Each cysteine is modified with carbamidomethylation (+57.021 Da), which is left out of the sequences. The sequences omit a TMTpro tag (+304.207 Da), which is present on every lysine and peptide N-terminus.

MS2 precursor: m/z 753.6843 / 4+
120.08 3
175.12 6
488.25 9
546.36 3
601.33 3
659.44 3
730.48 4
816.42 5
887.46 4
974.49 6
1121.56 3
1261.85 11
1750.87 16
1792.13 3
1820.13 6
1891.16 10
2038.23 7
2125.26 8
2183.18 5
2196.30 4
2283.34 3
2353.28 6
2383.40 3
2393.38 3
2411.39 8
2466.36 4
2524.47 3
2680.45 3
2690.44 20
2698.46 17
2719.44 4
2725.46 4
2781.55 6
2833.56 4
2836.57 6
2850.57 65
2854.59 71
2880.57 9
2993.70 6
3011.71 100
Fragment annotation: no assignments
Best candidate: unknown

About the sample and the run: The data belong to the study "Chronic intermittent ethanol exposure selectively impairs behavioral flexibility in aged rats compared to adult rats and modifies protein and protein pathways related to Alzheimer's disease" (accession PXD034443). Sample: Rattus norvegicus. The sample: material: hippocampus; time: aged (70 weeks old at start); tmt mix: ethanol gavage and water gavage rats; fraction: 23. Cleavage enzyme: trypsin. Measurements were performed with Q Exactive HF as the instrument.